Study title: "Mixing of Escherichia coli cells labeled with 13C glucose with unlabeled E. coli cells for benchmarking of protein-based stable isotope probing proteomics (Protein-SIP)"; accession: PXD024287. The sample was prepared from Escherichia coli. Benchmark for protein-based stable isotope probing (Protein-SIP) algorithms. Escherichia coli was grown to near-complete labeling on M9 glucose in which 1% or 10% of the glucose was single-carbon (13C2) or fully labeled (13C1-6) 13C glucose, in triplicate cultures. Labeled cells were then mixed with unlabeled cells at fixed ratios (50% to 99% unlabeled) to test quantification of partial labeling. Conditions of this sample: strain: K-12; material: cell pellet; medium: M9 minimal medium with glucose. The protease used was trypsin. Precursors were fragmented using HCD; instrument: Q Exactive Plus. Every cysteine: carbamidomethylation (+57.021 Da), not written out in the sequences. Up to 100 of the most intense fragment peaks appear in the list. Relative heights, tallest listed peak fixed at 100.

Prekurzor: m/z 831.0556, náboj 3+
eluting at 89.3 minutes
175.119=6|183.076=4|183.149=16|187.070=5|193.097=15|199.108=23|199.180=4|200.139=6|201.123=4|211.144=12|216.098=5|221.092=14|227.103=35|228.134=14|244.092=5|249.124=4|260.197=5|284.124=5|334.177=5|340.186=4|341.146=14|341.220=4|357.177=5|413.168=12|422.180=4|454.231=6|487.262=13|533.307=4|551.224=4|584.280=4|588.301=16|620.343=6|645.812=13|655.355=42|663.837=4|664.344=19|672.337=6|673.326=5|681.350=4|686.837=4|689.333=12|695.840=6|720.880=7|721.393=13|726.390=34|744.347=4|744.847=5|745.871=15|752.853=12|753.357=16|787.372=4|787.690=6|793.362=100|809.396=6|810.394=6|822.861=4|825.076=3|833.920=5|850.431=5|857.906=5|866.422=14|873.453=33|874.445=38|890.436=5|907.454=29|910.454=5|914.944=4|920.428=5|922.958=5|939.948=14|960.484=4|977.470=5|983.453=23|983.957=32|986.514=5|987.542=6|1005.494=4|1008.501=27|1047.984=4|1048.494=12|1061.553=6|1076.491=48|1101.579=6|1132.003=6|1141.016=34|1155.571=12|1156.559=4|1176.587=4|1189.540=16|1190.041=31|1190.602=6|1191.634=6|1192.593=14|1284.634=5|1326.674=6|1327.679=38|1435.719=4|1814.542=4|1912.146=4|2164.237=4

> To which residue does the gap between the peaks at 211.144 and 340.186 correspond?
Taking the difference yields 129.042, in agreement with glutamate (E), residue mass 129.043.

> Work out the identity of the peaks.
y1 175.119 | y3 422.180 | y4 551.224 | y8 920.428 | y10²⁺ 588.301 | y11²⁺ 645.812 | y12²⁺ 689.333 | y13²⁺ 745.871 | y14²⁺ 810.394 | y16²⁺ 939.948 | y17²⁺ 983.453 | y18²⁺ 1047.984 | y19²⁺ 1076.491 | y20²⁺ 1141.016 | y21²⁺ 1189.540 | y21³⁺ 793.362 | b2 211.144 | b3 340.186 | y20-H2O²⁺ 1132.003 | a2 183.149 | internal PEG 284.124 | internal PEGE 413.168 | y17²⁺+i 983.957 | y21²⁺+i 1190.041

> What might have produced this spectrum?
IPEGESMQELSDRVNAALESCR (very strong)
Probably mixed in: GYLPENLFAPAPQSR [z=2] - b2 221.092 | b3 334.177 | y4 487.262 | y6 655.355 | y7 726.390 | y8 873.453 | y12 1326.674